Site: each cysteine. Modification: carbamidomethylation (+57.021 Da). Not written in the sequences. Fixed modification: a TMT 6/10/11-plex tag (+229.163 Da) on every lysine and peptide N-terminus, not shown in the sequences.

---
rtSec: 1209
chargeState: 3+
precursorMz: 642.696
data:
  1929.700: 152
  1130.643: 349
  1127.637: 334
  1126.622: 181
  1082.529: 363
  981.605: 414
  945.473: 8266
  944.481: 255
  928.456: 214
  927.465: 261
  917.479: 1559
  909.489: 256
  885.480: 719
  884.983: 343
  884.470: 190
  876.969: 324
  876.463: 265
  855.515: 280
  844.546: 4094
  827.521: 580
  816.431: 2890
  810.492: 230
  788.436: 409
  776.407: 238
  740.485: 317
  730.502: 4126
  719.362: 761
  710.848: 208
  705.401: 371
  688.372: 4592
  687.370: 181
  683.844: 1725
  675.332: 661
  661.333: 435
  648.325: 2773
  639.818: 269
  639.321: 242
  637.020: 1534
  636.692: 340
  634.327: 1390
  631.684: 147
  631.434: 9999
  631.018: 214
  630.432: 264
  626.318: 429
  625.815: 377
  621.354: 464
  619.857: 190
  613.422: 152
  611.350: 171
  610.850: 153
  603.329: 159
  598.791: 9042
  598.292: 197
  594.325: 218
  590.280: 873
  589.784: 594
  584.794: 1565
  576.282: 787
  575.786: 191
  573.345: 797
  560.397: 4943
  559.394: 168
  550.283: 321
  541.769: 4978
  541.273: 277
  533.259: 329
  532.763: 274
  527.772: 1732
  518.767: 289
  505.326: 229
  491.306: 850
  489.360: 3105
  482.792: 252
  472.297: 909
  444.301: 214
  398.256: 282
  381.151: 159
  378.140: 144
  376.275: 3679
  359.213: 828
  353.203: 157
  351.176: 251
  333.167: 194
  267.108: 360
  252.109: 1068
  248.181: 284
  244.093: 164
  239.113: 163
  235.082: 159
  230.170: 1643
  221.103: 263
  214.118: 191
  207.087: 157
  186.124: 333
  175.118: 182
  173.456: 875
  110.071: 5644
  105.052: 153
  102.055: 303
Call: EITDQEHNVAALK
Chance of being right: 99%
Chemical formula: C78[13C]8H142N20[15N]2O27
Theoretical neutral mass: 1925.0624 Da
Matched intensity: 83%
Backbone bonds with an ion: 12 of 12
Organism: Homo sapiens
Order not shown by the fragments: none
Labelled peaks: 102.055 = E immonium | 110.071 = H immonium | 186.124 = int(NV-CO) | 214.118 = int(NV) | 230.170 = cleaved tag | 239.113 = int(EH-CO) | 244.093 = int(DQ) | 252.109 = int(HN) | 267.108 = int(EH) | 351.176 = int(HNV) | 359.213 = b1 | 376.275 = y1 | 381.151 = int(EHN) | 444.301 = a2 | 472.297 = b2 | 482.792 = y7-NH3 2+ | 489.360 = y2 | 491.306 = y7 2+ | 532.763 = b7-H2O 2+ | 533.259 = b7-NH3 2+ | 541.769 = b7 2+ | 560.397 = y3 | 573.345 = b3 | 589.784 = b8-H2O 2+ | 590.280 = b8-NH3 2+ | 598.791 = b8 2+ | 610.850 = y9-H2O 2+ | 611.350 = y9-H2O 2+ isotope | 613.422 = y4-H2O | 619.857 = y9 2+ | 631.434 = y4 | 636.692 = prec-H2O 3+ | 637.020 = prec-NH3 3+ | 639.321 = b9-H2O 2+ | 639.818 = b9-NH3 2+ | 648.325 = b9 2+ | 675.332 = b10-NH3 2+ | 683.844 = b10 2+ | 688.372 = b4 | 710.848 = b11-NH3 2+ | 719.362 = b11 2+ | 730.502 = y5 | 788.436 = a5 | 816.431 = b5 | 827.521 = y6-NH3 | 844.546 = y6 | 917.479 = a6 | 927.465 = b6-H2O | 945.473 = b6 | 981.605 = y7 | 1082.529 = b7

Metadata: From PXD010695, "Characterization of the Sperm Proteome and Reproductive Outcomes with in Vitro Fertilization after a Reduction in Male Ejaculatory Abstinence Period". Sample species: Homo sapiens. Sample details: material: sperm from semen; clinical group: normal. Protein digestion was performed with trypsin. The spectra come from Orbitrap Fusion, and fragmentation was by HCD.